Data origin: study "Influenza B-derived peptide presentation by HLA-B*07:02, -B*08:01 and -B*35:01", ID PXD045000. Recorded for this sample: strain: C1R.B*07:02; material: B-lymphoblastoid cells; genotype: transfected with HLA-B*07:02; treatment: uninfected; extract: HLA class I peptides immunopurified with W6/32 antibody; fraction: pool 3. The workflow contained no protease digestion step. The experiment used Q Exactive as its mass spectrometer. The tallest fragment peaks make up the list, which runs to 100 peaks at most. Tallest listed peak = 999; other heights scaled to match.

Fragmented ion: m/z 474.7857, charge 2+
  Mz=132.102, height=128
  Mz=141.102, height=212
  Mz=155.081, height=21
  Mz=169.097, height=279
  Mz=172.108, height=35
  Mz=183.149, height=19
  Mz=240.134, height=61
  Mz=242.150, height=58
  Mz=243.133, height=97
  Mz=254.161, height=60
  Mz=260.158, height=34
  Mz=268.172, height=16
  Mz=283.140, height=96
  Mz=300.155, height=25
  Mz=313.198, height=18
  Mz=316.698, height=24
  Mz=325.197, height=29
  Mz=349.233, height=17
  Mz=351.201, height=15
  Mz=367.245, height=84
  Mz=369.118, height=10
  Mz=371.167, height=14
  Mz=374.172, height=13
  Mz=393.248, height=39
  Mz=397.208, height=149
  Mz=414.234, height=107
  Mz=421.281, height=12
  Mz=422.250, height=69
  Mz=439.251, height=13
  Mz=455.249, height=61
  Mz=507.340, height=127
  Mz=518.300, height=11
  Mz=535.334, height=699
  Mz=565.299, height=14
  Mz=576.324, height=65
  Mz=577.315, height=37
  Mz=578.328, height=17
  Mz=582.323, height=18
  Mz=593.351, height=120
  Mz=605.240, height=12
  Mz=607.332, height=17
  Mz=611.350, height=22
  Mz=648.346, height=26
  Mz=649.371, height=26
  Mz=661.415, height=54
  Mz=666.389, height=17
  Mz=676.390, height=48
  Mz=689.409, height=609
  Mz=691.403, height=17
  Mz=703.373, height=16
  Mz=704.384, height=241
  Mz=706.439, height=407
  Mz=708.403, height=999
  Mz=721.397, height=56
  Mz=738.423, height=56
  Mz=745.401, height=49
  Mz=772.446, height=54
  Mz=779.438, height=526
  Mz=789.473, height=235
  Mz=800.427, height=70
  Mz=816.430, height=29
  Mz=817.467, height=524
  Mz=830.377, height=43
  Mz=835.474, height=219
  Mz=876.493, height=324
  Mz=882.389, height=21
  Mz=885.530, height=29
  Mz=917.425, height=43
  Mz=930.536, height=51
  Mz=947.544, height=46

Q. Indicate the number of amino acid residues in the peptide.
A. Length: 9 residues.

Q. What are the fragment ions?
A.
| m/z | ion |
|---|---|
| 132.10 | y1 |
| 260.16 | y2 |
| 414.23 | y4 |
| 582.32 | y6 |
| 738.42 | y7 |
| 835.47 | y8 |
| 367.25 | b3 |
| 535.33 | b5 |
| 268.17 | b5++ |
| 316.70 | b6++ |
| 689.41 | b7 |
| 817.47 | b8 |
| 242.15 | y2-H2O |
| 243.13 | y2-NH3 |
| 300.16 | y3-NH3 |
| 397.21 | y4-NH3 |
| 565.30 | y6-NH3 |
| 721.40 | y7-NH3 |
| 349.23 | b3-H2O |
| 183.15 | a2 |
| 507.34 | a5 |
| 661.42 | a7 |
| 789.47 | a8 |
| 283.14 | int. PGQ |
| 325.20 | int. RPA |
| 422.25 | int. PRPA |
| 576.32 | int. PRPAPG |

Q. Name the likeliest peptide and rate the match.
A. LPRPAPGQL (confidence 0.99)
Likely also present: APAPRPPEL, 2+, precursor 474.27. Ions: b2 169.10, b3 240.13, y4 455.25, y5 611.35, y6 708.40, y7 779.44, b8 816.43, y8 876.49